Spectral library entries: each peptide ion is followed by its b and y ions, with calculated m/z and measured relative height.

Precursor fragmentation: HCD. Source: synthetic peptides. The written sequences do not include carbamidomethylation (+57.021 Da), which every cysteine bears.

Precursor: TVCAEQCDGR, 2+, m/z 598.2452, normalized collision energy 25
201.123 22 b2
232.140 6 y2
361.154 10 b3
498.187 100 y8(2+)
507.198 6 y4
635.257 7 y5
764.299 20 y6
835.336 31 y7
995.367 66 y8

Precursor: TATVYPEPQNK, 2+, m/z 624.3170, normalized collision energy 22
147.113 1 y1
173.092 11 b2
261.156 2 y2
274.140 15 b3
356.685 2 y6(2+)
373.208 19 b4
389.214 1 y3
438.217 12 y7(2+)
486.267 14 y4
487.751 1 y8(2+)
536.271 19 b5
538.275 13 y9(2+)
573.793 1 y10(2+)
615.310 42 y5
633.324 1 b6
712.362 100 y6
762.367 3 b7
875.426 51 y7
974.494 11 y8
987.478 1 b9
1075.542 9 y9
1101.521 1 b10
1146.579 1 y10

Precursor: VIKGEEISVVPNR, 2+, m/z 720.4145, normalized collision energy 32
175.119 10 y1
213.160 6 b2
289.162 2 y2
341.255 2 b3
386.215 39 y3
398.276 6 b4
485.283 17 y4
527.319 6 b5
584.352 10 y5
614.338 100 y11(2+)
656.361 5 b6
670.880 11 y12(2+)
671.383 51 y6
769.445 4 b7
784.468 25 y7
856.477 1 b8
913.510 21 y8
955.546 2 b9
1042.553 13 y9
1054.614 4 b10
1099.574 80 y10
1227.669 27 y11

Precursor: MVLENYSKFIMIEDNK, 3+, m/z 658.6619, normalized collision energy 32
147.113 95 y1
231.116 94 b2
261.156 100 y2
344.200 15 b3
376.183 27 y3
505.225 57 y4
613.318 9 b10(2+)
618.309 55 y5
694.350 18 y11(2+)
735.380 8 b12(2+)
749.350 83 y6
750.349 38 b6
751.371 44 y12(2+)
815.893 31 y13(2+)
837.381 8 b7
872.435 99 y14(2+)
921.969 12 y15(2+)
1009.502 51 y8
1112.544 11 b9
1137.597 11 y9
1224.629 23 y10
1225.629 18 b10
1501.736 10 y12

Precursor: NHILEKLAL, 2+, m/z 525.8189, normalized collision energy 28
132.102 45 y1
203.139 31 y2
252.109 100 b2
365.193 40 b3
368.211 4 b6(2+)
424.753 22 b7(2+)
444.318 10 y4
460.272 50 b8(2+)
468.797 24 y8(2+)
478.277 12 b4
573.361 10 y5
607.320 18 b5
686.445 36 y6
735.415 17 b6
799.529 38 y7
848.499 17 b7
919.536 7 b8

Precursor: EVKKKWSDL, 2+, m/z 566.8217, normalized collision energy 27
132.102 7 y1
229.118 9 b2
247.129 14 y2
334.161 8 y3
443.761 12 b7(2+)
452.766 50 y7(2+)
501.274 100 b8(2+)
502.300 36 y8(2+)
520.240 8 y4
613.403 4 b5
648.335 22 y5
776.430 44 y6
799.482 5 b6
886.515 6 b7
904.525 42 y7
1001.541 4 b8

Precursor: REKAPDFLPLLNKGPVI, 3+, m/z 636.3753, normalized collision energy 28
132.102 5 y1
231.170 1 y2
243.145 2 b4(2+)
286.151 1 b2
328.223 2 y3
349.185 10 b6(2+)
385.245 3 y4
414.246 1 b3
422.719 22 b7(2+)
475.805 100 y9(2+)
479.261 94 b8(2+)
485.283 9 b4
513.340 6 y5
527.788 13 b9(2+)
532.347 6 y10(2+)
582.336 1 b5
584.330 11 b10(2+)
627.382 15 y6
640.872 5 b11(2+)
697.363 10 b6
697.893 2 b12(2+)
740.466 21 y7
761.941 2 b13(2+)
790.451 3 b14(2+)
838.978 1 b15(2+)
844.431 8 b7
853.551 10 y8
888.512 7 b16(2+)
950.603 85 y9
957.515 48 b8
1063.687 2 y10
1167.652 1 b10
1210.756 1 y11

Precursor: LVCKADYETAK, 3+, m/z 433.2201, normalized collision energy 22
147.113 1 y1
213.160 9 b2
218.150 1 y2
286.665 1 b5(2+)
306.155 1 y5(2+)
319.198 2 y3
344.178 1 b6(2+)
363.669 1 y6(2+)
373.190 1 b3
399.187 1 y7(2+)
425.710 1 b7(2+)
448.240 2 y4
463.235 2 y8(2+)
490.231 1 b8(2+)
501.285 1 b4
540.755 1 b9(2+)
543.250 100 y9(2+)
572.323 1 b5
576.274 1 b10(2+)
592.784 37 y10(2+)
611.304 3 y5
687.349 1 b6
726.330 2 y6
797.368 4 y7
850.413 1 b7
925.463 1 y8
979.455 1 b8
1080.503 1 b9

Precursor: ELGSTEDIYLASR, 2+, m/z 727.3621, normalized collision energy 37
175.119 34 y1
243.134 18 b2
262.151 29 y2
300.155 5 b3
333.188 48 y3
446.272 51 y4
488.235 1 b5
609.336 100 y5
722.420 96 y6
837.446 86 y7
966.489 58 y8
1067.537 52 y9
1154.569 23 y10
1211.590 93 y11
1324.674 2 y12